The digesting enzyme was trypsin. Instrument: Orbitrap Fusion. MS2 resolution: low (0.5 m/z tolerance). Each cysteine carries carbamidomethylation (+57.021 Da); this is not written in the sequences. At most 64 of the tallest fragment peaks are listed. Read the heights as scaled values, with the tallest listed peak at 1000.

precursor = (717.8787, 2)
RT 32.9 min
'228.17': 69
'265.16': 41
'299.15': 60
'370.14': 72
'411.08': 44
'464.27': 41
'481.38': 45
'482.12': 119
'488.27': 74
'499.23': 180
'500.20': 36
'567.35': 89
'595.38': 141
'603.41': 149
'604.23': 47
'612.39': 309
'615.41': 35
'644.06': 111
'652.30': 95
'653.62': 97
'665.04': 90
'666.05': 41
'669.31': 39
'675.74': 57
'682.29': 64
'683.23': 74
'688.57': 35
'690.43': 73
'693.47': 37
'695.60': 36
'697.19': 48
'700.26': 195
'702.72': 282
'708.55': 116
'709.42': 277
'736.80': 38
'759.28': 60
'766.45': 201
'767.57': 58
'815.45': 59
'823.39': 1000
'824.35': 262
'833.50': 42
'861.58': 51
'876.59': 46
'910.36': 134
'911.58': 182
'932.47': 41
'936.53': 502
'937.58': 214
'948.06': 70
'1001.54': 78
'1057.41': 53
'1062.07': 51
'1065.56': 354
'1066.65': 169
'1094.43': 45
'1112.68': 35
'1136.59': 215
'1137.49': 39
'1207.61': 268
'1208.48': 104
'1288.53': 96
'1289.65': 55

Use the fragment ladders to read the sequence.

The neutral mass is 1433.743 Da for the 2+ precursor at m/z 717.8787.

Take water plus a proton (19.018) as the start and read the y series from the C-terminus:
y? 488.27: +469.25 = a gap (residues unknown)
y? 603.41: +115.14 = D
y? 766.45: +163.04 = Y
y? 823.39: +56.94 = G
y? 936.53: +113.14 = L/I
y? 1065.56: +129.03 = E
y? 1136.59: +71.03 = A
y? 1207.61: +71.02 = A
From the end of the y ladder to the whole peptide (MH+): 227.14 = tentatively A + R, or K/Q + V, or L/I + N, order unknown

b ions, from the N-terminus, starting at a proton (1.007):
b2 228.17: +227.16 = tentatively A + R, or K/Q + V, or L/I + N, order unknown
b3 299.15: +70.98 = A
b4 370.14: +70.99 = A
b5 499.23: +129.09 = E
b6 612.39: +113.16 = L/I
b7 669.31: +56.92 = G
b? 1288.53: +619.22 = a gap (residues unknown)
Difference between MH+ less water and the last b ion: 128.21 = K/Q

Joining the ladders at b 1288.53 and y 488.27: 341.04 = a gap (residues unknown)

So far the sequence reads {227.16}AAELGYD{341.04}(K/Q), with masses in place of the unread parts. Read L as L or I.

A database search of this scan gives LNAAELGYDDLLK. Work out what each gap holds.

LN weighs 227.127, for the gap of 227.16.
DLL weighs 341.195, for the gap of 341.04.
Peptide mass: 1433.740 Da (calculated).

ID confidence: 0.99
Interpreted peaks:
228.17 → b2
299.15 → b3
370.14 → b4
481.38 → b5-H2O
482.12 → b5-NH3
488.27 → y4
499.23 → b5
500.20 → b5 M+1
595.38 → b6-NH3 or y11-H2O++
603.41 → y5
604.23 → y5 M+1
612.39 → b6
652.30 → b7-NH3
669.31 → b7
766.45 → y6
767.57 → y6 M+1
815.45 → b8-NH3
823.39 → y7
824.35 → y7 M+1
936.53 → y8
937.58 → y8 M+1
1065.56 → y9
1066.65 → y9 M+1
1136.59 → y10
1137.49 → y10 M+1
1207.61 → y11
1208.48 → y11 M+1
1288.53 → b12
1289.65 → b12 M+1